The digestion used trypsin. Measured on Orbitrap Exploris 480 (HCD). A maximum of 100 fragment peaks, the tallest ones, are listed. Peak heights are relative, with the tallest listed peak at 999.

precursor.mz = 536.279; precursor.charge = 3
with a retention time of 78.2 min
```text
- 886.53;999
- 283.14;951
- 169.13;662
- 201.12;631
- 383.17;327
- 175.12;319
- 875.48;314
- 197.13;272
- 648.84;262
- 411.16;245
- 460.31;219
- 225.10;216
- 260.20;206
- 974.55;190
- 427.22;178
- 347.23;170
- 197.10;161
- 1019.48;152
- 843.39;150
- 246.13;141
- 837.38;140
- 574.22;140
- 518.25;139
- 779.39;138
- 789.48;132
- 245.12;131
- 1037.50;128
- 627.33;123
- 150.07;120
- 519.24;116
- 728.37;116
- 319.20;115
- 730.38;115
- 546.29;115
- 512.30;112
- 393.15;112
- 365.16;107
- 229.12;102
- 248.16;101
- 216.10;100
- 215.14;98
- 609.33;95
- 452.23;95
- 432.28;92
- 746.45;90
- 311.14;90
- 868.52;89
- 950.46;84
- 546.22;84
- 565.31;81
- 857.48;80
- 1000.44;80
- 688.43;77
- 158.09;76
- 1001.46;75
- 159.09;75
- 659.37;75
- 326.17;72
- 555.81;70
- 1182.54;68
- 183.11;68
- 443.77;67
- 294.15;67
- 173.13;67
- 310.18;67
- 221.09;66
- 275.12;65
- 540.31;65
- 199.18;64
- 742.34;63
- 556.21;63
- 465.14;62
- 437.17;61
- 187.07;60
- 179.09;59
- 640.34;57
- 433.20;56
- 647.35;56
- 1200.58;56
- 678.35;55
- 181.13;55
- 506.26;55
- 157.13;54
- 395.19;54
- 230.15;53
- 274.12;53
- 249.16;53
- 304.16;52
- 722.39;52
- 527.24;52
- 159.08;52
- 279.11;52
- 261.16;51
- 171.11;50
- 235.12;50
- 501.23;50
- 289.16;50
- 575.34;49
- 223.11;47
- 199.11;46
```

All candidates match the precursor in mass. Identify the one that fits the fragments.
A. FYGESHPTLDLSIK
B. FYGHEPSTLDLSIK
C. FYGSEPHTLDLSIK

A, which is FYGESHPTLDLSIK. The b and y ions that match come to 13 for A, 9 for B and 10 for C.

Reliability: confident, 99%
Ion assignments: {"y2": 260.20, "y3": 347.23, "y4": 460.31, "y5": 575.34, "y6": 688.43, "y7": 789.48, "y8": 886.53, "y8++": 443.77, "y9++": 512.30, "y10++": 555.81, "y12++": 648.84, "y13++": 730.38, "b2": 311.14, "y8-H2O": 868.52, "y12-NH3++": 640.34, "a2": 283.14, "int. GESH": 411.16, "int. PTLD": 427.22, "int. YGES": 437.17, "int. PTLDL": 540.31}